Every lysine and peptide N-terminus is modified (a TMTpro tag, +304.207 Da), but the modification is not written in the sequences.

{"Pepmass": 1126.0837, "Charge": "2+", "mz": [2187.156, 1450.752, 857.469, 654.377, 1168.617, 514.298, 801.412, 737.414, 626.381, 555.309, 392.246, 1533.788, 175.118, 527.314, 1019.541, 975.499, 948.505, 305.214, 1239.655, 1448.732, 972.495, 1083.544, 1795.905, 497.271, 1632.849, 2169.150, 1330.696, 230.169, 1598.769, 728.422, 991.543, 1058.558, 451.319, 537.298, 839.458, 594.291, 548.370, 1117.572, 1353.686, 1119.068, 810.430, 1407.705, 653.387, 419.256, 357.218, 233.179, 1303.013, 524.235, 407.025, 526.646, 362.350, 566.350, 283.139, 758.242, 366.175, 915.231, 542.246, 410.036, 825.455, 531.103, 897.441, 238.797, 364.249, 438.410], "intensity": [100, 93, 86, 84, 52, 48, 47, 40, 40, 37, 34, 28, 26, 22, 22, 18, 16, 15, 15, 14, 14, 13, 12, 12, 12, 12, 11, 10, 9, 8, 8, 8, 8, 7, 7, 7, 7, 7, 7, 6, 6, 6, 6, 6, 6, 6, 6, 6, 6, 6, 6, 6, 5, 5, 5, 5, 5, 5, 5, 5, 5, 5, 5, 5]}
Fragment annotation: y1 +R at 175.12, y4 +PLE at 514.30, y6 +TI at 728.42, y7 +E at 857.47, y8 +D at 972.50, y10 +PV at 1168.62, y11 +A at 1239.66, y12 +N at 1353.69, y13 +P at 1450.75, b1 +S at 392.25, b2 +Y at 555.31, b3 +V at 654.38, b4 +M[Oxidation] at 801.41, b7 +PNA at 1083.54, y4-NH3 at 497.27, y7-H2O at 839.46, y14-CH4SO at 1533.79, y15-CH4SO at 1632.85, b2-H2O at 537.30, b4-CH4SO at 737.41, b6-CH4SO at 948.51, b7-CH4SO at 1019.54, b10-CH4SO at 1330.70, a1 at 364.25, a2 at 527.31, a3 at 626.38, p-NH3++ at 1117.57, int. PNA at 283.14, int. PVDET at 542.25, tag ion at 305.21
Sequences that fit: {"SYVM[Oxidation]PNAPVDETIPLER": "near certain, 99%"}
PTMs: oxidation on M4
Theoretical neutral mass: 2250.1527 Da
Error: +0.1 ppm
Matched intensity: 71%
Bond coverage: 12 of 16
Taxon: Mus musculus
Neutral mass: 2250.153 Da
Residues whose order the peaks leave open: P8-V9, T12-I13, P14-E16

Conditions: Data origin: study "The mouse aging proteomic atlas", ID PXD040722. The sample under study is from Mus musculus. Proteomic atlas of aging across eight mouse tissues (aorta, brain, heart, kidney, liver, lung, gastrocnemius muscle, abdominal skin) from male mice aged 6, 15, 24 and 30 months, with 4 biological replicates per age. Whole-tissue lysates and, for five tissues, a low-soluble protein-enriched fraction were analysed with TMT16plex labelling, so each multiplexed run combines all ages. Recorded for this sample: strain: C57BL/6J; genotype: wild type; mixed in run: ages 6, 15, 24 and 30 months. enzyme=trypsin. Run on Orbitrap Fusion Lumos.